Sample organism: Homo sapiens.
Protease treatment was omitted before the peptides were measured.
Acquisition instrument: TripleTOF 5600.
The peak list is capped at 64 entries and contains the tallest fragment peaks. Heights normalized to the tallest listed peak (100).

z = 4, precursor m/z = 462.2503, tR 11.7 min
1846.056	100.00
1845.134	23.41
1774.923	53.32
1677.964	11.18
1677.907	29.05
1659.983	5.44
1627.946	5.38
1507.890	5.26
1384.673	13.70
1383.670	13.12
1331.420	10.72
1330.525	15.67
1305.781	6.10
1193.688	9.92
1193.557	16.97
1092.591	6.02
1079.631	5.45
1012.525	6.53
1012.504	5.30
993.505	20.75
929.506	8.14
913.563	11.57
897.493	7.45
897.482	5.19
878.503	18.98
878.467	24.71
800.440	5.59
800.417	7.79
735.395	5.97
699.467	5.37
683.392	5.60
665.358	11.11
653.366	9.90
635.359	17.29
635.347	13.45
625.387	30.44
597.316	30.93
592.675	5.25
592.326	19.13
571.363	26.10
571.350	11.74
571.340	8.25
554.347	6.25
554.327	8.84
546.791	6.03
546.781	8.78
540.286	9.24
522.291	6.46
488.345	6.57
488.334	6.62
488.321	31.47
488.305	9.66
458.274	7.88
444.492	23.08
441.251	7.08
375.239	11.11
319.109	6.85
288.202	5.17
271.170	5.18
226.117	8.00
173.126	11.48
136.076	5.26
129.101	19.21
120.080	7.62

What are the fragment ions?
y2+ (288.202) | y4+ (488.321) | y5+ (635.359) | y7+ (878.467) | y8+ (993.505) | y9+ (1092.591) | y9++ (546.791) | y10++ (597.316) | y14+ (1677.907) | y15+ (1774.923) | y15+++ (592.326) | y15++++ (444.492) | b5+ (540.286) | b6+ (653.366) | y2-NH3+ (271.170) | y5-CH4SO+ (571.363) | y8-CH4SO+ (929.506) | b5-H2O+ (522.291) | a6+ (625.387) | PNRTIT internal (683.392)

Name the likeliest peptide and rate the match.
APNRTITVDDKM[+15.9949]SLRL
Chance of being right: 0.99